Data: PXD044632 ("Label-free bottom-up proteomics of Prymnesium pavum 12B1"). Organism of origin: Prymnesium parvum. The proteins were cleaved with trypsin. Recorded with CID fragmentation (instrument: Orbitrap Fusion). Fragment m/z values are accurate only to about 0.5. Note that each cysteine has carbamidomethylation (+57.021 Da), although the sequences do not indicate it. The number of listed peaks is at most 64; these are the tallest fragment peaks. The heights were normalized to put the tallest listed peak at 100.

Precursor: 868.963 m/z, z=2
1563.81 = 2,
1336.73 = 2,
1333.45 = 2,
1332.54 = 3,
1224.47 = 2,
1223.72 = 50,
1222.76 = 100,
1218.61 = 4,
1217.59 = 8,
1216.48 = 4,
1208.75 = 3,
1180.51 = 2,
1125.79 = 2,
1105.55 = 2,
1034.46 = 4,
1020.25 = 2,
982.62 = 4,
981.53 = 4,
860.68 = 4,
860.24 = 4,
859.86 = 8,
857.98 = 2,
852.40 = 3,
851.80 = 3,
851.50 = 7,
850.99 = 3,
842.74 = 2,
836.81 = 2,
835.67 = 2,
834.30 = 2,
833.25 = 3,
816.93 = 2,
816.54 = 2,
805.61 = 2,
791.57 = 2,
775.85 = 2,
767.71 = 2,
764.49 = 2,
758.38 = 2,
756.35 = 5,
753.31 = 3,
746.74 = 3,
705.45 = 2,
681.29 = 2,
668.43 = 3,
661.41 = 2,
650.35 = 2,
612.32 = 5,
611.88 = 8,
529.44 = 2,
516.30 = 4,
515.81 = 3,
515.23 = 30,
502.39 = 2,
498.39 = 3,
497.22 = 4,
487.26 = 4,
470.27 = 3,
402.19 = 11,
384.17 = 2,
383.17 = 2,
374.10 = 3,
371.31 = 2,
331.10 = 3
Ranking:
  SDQAIPGSPQQVQLLR - high
Modified residues: none
Molecular formula: C74H125N23O25
Theoretical neutral mass: 1735.9217 Da
Explained intensity: 62%
Cleavages seen: 6 of 15
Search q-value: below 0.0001
Species: Prymnesium parvum
Observed mass: 1735.911 Da
Peak labels: y11 = 1222.76 | y11 iso1 = 1223.72 | b5 = 515.23 | b4 = 402.19 | y11++ = 611.88 | b6 = 612.32 | b5-H2O = 497.22 | a5 = 487.26 | b12 = 1208.75 | b3 = 331.10 | a4 = 374.10 | y12++ = 668.43 | y4 = 529.44 | a12 = 1180.51 | b13 = 1336.73